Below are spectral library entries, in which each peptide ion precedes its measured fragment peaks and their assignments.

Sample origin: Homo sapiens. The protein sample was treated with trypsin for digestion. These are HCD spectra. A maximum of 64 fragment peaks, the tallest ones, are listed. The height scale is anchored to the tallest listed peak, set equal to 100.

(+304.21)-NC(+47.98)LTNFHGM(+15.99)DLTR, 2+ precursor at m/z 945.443
120.080 5 imm F
136.075 5
138.055 48
144.065 6
155.081 4
158.092 6 y(1)-NH3
168.065 10
169.097 4
175.118 25 y(1)
186.076 7
204.086 21
227.841 38
230.170 12
233.180 4
240.097 4
259.139 5 y(2)-NH3
272.171 7
276.165 5 y(2)
305.213 12 intact tag
323.224 27
330.176 13
366.139 5
389.250 20 y(3)
391.262 7 a(1)
419.256 43 b(1)
451.318 15
458.271 4
462.298 100
463.283 4
488.276 23
504.275 7 y(4)
538.352 4
553.224 6 b(2)-NH3
570.249 22 b(2)
573.365 10
584.335 5
587.312 5 y(5)-CH4SO
601.361 48
644.333 25 y(6)-CH4SO
655.340 6 a(3)
683.332 10 b(3)
708.331 9 y(6)
766.368 4 b(4)-H2O
781.390 21 y(7)-CH4SO
784.380 4 b(4)
845.390 12 y(7)
872.455 6
904.440 8
904.930 7
913.441 14 precursor-CH4SO(2+)
924.146 4
928.459 20 y(8)-CH4SO
936.933 5 precursor-NH3(2+)
992.458 12 y(8)
1025.479 4
1042.504 17 y(9)-CH4SO
1099.521 4
1106.500 6 y(9)
1126.529 5
1143.549 44 y(10)-CH4SO
1207.549 21 y(10)
1239.603 4
1256.631 25 y(11)-CH4SO
1320.630 8 y(11)
Reliability: probable

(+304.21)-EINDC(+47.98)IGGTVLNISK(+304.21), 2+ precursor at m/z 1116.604
136.075 7
138.055 19
168.065 5
169.133 4
175.119 4
183.149 3
204.086 9
216.097 3 internal GGT
226.118 3
227.844 24
228.134 4 internal IN
230.170 15
233.180 4
274.091 3
297.155 5 internal NIS-H2O
305.213 18 intact tag
315.166 3 internal NIS
323.224 6
388.287 6
406.261 13 a(1)
434.256 76 b(1)
451.318 42 y(1)
457.251 5
519.344 8 a(2)
520.341 3 y(2)-H2O
538.350 58 y(2)
547.339 46 b(2)
633.387 4 a(3)
651.434 23 y(3)
655.374 3
661.382 17 b(3)
748.449 4 y(4)-NH3
758.397 3 b(4)-H2O
765.476 37 y(4)
776.408 71 b(4)
801.439 4
802.424 7
803.492 3
819.451 94
844.429 3
845.429 68
878.560 38 y(5)
909.392 4 b(5)-H2O
927.403 14 b(5)
930.518 14
940.503 3
941.491 6
958.513 100
963.551 3
977.628 16 y(6)
1012.491 4 a(6)
1035.567 13
1040.488 5 b(6)
1067.563 5
1075.619 4
1078.674 8 y(7)
1097.506 5 b(7)
1135.696 17 y(8)
1174.706 10 y(9)-H2O
1175.695 8 y(9)-NH3
1192.719 79 y(9)
1299.168 5
1305.800 24 y(10)
1674.865 3
Reliability: probable

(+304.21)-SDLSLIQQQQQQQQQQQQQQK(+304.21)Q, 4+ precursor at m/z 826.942
146.092 24
195.076 6
211.118 8
212.102 12
222.087 7
223.071 7
230.170 9
239.113 36
240.097 76
241.081 7
242.149 7 internal IQ
256.140 6
257.124 55 internal QQ
305.213 11 intact tag
323.224 12
350.145 9
351.129 31
367.172 23
368.156 48
385.182 32 internal QQQ
388.287 9
401.734 7
451.318 74
462.160 13
478.203 8
479.187 15
495.229 14
496.213 25
507.272 29 b(2)
513.240 17 internal QQQQ
550.386 6
562.350 15 y(2)-NH3
573.191 6
579.377 40 y(2)
590.217 6
606.260 7
607.243 11
620.355 25 b(3)
623.287 11
624.270 18
641.297 11
679.393 6 a(4)
689.377 39 b(4)-H2O
690.409 13 y(3)-NH3
707.387 75 b(4)
707.435 28 y(3)
735.301 7
752.327 10
769.356 8
777.910 19
792.476 14 a(5)
802.461 19 b(5)-H2O
818.465 12 y(4)-NH3
820.471 100 b(5)
835.493 21 y(4)
880.388 8
933.555 69 b(6)
946.524 8 y(5)-NH3
963.553 12 y(5)
1061.612 27 b(7)
1091.609 8 y(6)
1189.672 11 b(8)
1219.667 6 y(7)
1317.728 8 b(9)
Reliability: confident

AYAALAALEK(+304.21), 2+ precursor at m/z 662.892
136.075 20 imm Y
157.133 6
185.128 9
207.112 21 a(2)
227.839 52
227.847 21
230.170 32
232.176 6
233.180 14
235.107 37 b(2)
256.165 18 internal AAL
261.123 7
305.213 21 intact tag
306.144 56 b(3)
327.202 8 internal AALA
349.187 6 a(4)
374.207 11
377.181 17 b(4)
388.287 11
398.239 7
445.242 7
451.319 39 y(1)
490.265 9 b(5)
538.351 17
561.301 8 b(6)
562.352 5 y(2)-H2O
567.308 11
577.349 6
580.361 39 y(2)
611.299 33
640.863 100
653.851 8
685.418 16
686.422 20
693.444 34 y(3)
714.375 7
743.374 7
759.368 6
764.482 31 y(4)
787.363 6
835.518 38 y(5)
848.417 7
874.395 6
892.405 9
948.604 9 y(6)
976.512 9
1020.501 12
1048.546 8
1051.553 8
1092.539 6
1095.543 10
1118.588 26
1119.582 48
1120.580 54
1122.590 25
1123.592 30
1125.596 36
1146.549 8
1162.579 23
1163.573 52
1164.571 63
1166.581 31
1169.588 37
1170.590 37
Reliability: confident

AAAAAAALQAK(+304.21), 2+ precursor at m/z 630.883
141.102 8
143.081 55 b(2)
155.081 2
157.133 3
160.108 2
169.097 37
175.119 10
214.118 100 b(3)
227.840 5
230.170 10
233.180 4
240.134 34
242.113 5
242.149 4 internal LQ
256.165 4 internal AAL
257.160 22 a(4)
282.180 2
283.176 3
285.155 79 b(4)
288.202 10
295.139 2
299.207 2
305.213 8 intact tag
311.171 44
313.150 6
313.187 3 internal ALQ
316.706 3
327.202 7 internal AAAL
328.197 23 a(5)
353.218 5
356.192 72 b(5)
370.244 3
382.208 27
384.187 4
387.270 6
388.287 5
398.239 8
399.234 14 a(6)
424.254 7
427.229 62 b(6)
441.280 3
451.318 52 y(1)
453.244 8
469.275 10
470.270 5 a(7)
480.254 2 b(7)-H2O
495.291 5
498.265 26 b(7)
512.317 2
515.328 5
522.355 80 y(2)
540.312 13
596.370 6
597.334 2
611.349 6 b(8)
633.387 27 y(3)-NH3
650.414 64 y(3)
728.461 3
763.497 53 y(4)
817.508 4 y(5)-NH3
834.534 40 y(5)
888.546 3 y(6)-NH3
905.571 27 y(6)
976.608 9 y(7)
Reliability: confident

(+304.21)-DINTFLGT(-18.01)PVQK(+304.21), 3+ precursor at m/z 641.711
120.080 100 imm F
125.071 3
153.102 10 internal T(-18.01)P-CO
169.133 10 internal PV-CO
181.097 12 internal T(-18.01)P
197.128 4 internal PV
198.087 4
210.123 29
221.091 2
221.128 3
230.170 8
238.118 21 internal GT(-18.01)P
280.165 6 internal T(-18.01)PV
305.213 8 intact tag
309.191 5
337.186 5 internal GT(-18.01)PV
351.709 4
360.713 3
365.706 9
374.711 9
388.253 5 y(4)(2+)
388.287 5
420.240 42 b(1)
425.242 3
429.771 7 y(5)(2+)
439.239 3
451.318 34 y(1)
458.281 29 y(6)(2+)
465.244 4
505.329 5 a(2)
533.324 30 b(2)
561.367 4 y(2)-H2O
562.350 17 y(2)-NH3
579.377 46 y(2)
609.344 11
619.372 6 a(3)
623.342 3
635.705 2 precursor-H2O(3+)
646.363 3
647.366 57 b(3)
678.445 31 y(3)
688.429 5
704.387 9
704.424 4
720.419 10 a(4)
730.403 30 b(4)-H2O
747.409 3
748.413 64 b(4)
775.497 14 y(4)
823.460 3
849.477 3
851.456 4
858.534 7 y(5)
867.487 17 a(5)
877.471 15 b(5)-H2O
881.991 3
884.500 4
895.481 45 b(5)
915.555 38 y(6)
980.571 5 a(6)
1008.565 25 b(6)
1028.639 8 y(7)
1065.587 5 b(7)
1148.624 3 b(8)
Reliability: probable